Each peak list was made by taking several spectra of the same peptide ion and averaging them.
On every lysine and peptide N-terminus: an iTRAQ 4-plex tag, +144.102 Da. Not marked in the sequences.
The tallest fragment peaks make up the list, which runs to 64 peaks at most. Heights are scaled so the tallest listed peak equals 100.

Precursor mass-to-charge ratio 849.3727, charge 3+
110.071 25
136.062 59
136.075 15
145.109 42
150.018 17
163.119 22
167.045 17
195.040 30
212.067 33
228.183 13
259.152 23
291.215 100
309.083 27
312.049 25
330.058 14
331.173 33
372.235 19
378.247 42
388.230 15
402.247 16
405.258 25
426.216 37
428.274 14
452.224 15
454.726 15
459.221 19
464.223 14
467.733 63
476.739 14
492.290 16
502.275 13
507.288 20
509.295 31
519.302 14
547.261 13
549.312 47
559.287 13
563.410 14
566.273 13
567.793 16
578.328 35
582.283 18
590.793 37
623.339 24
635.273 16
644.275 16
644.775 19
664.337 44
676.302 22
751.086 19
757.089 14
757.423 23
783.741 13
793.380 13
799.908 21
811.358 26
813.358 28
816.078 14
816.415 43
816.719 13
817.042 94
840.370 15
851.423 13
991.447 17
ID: NIHNNNTVEYNS[+79.9663]EEDGNSK
Est. probability: 0.65
Other contenders: NIHNNNTVEY[+79.9663]NSEEDGNSK (0.30)
The fragments leave the site open.
Labelled peaks for the leading candidate:
291.215	y1 +K
378.247	y2 +S
492.290	y3 +N
549.312	y4 +G
664.337	y5 +D
793.380	y6 +E
259.152	b1 +N
372.235	b2 +I
509.295	b3 +H
623.339	b4 +N
851.423	b6 +NN
426.216	b6^2
476.739	b7^2 +T
590.793	b9^2 +VE
991.447	y8-98
467.733	b7-18^2
582.283	b9-17^2
816.719	parent-98^3
110.071	imm. H
136.075	imm. Y
145.109	cleaved tag

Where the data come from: Organism of origin: Plasmodium falciparum. MS2 fragmentation method: HCD.